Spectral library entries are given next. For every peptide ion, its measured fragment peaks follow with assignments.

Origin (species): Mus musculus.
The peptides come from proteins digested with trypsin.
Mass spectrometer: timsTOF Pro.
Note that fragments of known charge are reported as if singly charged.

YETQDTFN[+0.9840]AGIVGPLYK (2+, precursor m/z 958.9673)
1917.873 : 403
1768.708 : 250
1364.644 : 131
1348.646 : 150
1282.701 : 240
1280.679 : 180 y12
1179.645 : 205 y11
1145.736 : 146
1032.567 : 790 y10
961.450 : 159
960.971 : 246
919.552 : 180
919.467 : 137
878.349 : 163
858.384 : 181
847.517 : 224
842.388 : 119
804.411 : 206 y15-NH3²⁺
790.487 : 148
762.383 : 156 y14²⁺
703.307 : 195
682.806 : 190
676.398 : 438 y6
676.296 : 143
653.972 : 135
637.247 : 484 b5
577.334 : 1000 y5
573.255 : 235
558.288 : 121
520.310 : 259 y4
518.267 : 119
514.191 : 190
441.244 : 152
423.256 : 149 y3
411.183 : 170
366.175 : 134
327.126 : 164
310.173 : 170 y2
293.112 : 318 b2
267.103 : 162
Chance of being right: 0.95

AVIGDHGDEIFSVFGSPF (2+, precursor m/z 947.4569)
1875.899 : 242
1830.894 : 70
1631.780 : 305 b16
1614.766 : 83
1544.751 : 78
1544.730 : 101 b15
1487.713 : 394 b14
1340.650 : 518 b13
1330.661 : 56
1322.642 : 720 b13-H2O
1312.649 : 99 a13
1243.582 : 67
1242.565 : 66
1241.588 : 426 b12
1223.570 : 1000 b12-H2O
1156.543 : 62
1155.566 : 72
1154.543 : 436 b11
1126.545 : 116
1053.471 : 60
1007.477 : 462 b10
894.395 : 309 b9
887.430 : 58 y8
837.366 : 89
765.353 : 214 b8
696.288 : 56
672.317 : 51
670.828 : 103 b13²⁺
653.326 : 86 y6
593.307 : 65 b6
554.261 : 422 y5
536.246 : 153 y5-H2O
504.240 : 67 b10²⁺
436.158 : 51
432.226 : 50
389.182 : 89 y4-H2O
350.170 : 131 y3
287.170 : 60
274.117 : 72
263.136 : 1000 y2
Chance of being right: 0.99